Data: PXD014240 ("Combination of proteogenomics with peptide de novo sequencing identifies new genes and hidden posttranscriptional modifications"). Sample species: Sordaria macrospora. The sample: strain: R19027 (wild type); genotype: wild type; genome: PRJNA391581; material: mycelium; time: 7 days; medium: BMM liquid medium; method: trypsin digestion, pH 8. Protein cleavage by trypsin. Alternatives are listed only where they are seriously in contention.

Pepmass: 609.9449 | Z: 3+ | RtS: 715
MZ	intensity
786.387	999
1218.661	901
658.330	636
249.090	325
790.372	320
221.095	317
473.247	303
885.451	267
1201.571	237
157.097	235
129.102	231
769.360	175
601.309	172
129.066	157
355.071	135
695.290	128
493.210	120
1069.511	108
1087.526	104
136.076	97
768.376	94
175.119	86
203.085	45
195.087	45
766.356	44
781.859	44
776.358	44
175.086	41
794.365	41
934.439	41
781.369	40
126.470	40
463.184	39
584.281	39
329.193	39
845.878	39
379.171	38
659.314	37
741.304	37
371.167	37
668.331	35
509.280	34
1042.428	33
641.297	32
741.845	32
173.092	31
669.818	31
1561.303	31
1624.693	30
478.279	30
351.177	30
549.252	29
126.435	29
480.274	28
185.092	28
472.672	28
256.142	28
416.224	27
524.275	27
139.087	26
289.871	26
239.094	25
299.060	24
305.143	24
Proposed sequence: M[Oxidation]TPSGHNW[Oxidation]VQGQGSGPR
Reliability: 90%
Modified residues: oxidation on M1 and oxidation on W8
Precursor mass error: +0.6 ppm
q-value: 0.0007
Protein match: Elongation factor 3 (SMACR_03040, A0A8S8ZNZ7)
Residues: 983-999
Organism: Sordaria macrospora
Neutral mass: 1826.813 Da
Order not shown by the fragments: M1-T2, S4-G5, G15-P16
Peak annotations: 175.119 (y1); 185.092 (b2-CH4SO); 195.087 (int(GH)); 221.095 (a2); 249.090 (b2); 329.193 (y3); 371.167 (int(QGQG)); 379.171 (int(PSGH)); 416.224 (y4); 463.184 (b8-H2O++); 473.247 (y5); 584.281 (y6-NH3); 601.309 (y6); 641.297 (y7-NH3); 658.330 (y7); 669.818 (y12++); 695.290 (int(PSGHNW[Oxidation])); 741.304 (b7); 741.845 (y14++); 768.376 (y8-H2O); 769.360 (y8-NH3); 781.369 (y15-H2O++); 781.859 (y15-NH3++); 786.387 (y8); 790.372 (y15++); 885.451 (y9); 1069.511 (y10-H2O); 1087.526 (y10); 1201.571 (y11)